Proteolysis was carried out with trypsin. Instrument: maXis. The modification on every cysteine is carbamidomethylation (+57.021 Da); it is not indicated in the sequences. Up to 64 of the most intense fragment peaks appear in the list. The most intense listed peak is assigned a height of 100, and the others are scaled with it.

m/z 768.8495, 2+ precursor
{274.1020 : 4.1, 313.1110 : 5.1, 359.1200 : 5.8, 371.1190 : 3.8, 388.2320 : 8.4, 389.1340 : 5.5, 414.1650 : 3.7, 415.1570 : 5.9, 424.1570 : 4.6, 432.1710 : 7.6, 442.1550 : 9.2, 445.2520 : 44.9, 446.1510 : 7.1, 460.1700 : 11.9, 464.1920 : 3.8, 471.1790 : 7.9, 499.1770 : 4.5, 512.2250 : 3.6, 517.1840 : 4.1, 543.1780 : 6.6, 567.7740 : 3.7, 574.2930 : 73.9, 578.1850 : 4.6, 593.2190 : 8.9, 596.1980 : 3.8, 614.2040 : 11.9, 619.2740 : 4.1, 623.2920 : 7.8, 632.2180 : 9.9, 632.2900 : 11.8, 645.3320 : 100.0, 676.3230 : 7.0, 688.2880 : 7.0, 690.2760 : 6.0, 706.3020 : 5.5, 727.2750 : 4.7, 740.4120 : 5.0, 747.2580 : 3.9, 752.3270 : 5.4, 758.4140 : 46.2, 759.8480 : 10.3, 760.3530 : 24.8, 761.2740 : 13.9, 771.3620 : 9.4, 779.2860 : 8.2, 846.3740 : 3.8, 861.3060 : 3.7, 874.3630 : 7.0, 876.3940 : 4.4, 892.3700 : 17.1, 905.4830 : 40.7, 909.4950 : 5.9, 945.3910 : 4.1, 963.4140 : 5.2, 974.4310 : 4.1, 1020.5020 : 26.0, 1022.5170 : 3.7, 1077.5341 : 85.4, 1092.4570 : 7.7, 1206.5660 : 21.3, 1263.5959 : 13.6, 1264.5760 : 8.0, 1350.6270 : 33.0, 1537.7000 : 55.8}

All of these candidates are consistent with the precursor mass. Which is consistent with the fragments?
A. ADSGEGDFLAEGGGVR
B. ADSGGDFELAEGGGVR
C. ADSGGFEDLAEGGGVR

A.

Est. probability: 99%
Fragment matches: 274.10 [b(3)]; 313.11 [b(4)-18]; 359.12 [int. GEGD]; 388.23 [y(4)]; 432.17 [a(5)]; 442.16 [b(5)-18]; 445.25 [y(5)]; 460.17 [b(5)]; 499.18 [b(6)-18]; 517.18 [b(6)]; 574.29 [y(6)]; 614.20 [b(7)-18]; 623.29 [y(13)-18^2+]; 632.22 [b(7)]; 632.29 [y(13)^2+]; 645.33 [y(7)]; 740.41 [y(8)-18]; 758.41 [y(8)]; 759.85 [parent-18^2+]; 761.27 [b(8)-18]; 779.29 [b(8)]; 874.36 [b(9)-18]; 892.37 [b(9)]; 905.48 [y(9)]; 945.39 [b(10)-18]; 963.41 [b(10)]; 1020.50 [y(10)]; 1077.53 [y(11)]; 1092.46 [b(11)]; 1206.57 [y(12)]; 1263.60 [y(13)]; 1350.63 [y(14)]